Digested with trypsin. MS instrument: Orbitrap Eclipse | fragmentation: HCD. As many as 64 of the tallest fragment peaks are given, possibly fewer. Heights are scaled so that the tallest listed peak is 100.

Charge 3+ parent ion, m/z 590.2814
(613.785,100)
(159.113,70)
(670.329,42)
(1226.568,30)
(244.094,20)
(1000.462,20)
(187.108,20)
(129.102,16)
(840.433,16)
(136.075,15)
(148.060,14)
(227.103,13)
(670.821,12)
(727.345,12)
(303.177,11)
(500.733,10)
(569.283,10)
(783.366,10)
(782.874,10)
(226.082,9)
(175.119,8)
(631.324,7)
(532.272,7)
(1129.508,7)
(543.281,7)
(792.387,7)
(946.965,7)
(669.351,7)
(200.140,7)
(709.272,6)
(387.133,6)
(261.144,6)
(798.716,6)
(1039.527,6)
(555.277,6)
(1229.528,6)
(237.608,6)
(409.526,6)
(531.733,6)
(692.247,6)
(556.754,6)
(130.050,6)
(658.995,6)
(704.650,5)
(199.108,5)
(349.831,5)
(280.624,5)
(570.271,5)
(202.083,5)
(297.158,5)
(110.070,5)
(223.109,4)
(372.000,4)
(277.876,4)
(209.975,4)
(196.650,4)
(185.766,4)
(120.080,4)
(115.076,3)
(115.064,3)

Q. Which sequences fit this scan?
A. {"SVENLPEC[Carbamidomethyl]GITHEQR": "99%"}

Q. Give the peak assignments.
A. imm(H) = 110.070; a2 = 159.113; y1 = 175.119; b2 = 187.108; internal PE-CO = 199.108; internal EN-H2O = 226.082; internal PE = 227.103; internal EN = 244.094; y2 = 303.177; internal PEC[Carbamidomethyl] = 387.133; y8++ = 500.733; b5 = 543.281; y4 = 569.283; y10++ = 613.785; y5 = 670.329; y12++ = 727.345; y13-H2O++ = 782.874; y13-NH3++ = 783.366; y7 = 840.433; y8 = 1000.462; y9 = 1129.508; y10 = 1226.568

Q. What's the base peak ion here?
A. mz=613.785; ion=y10++; description=the last 10 residues (PECGITHEQR), charge 2+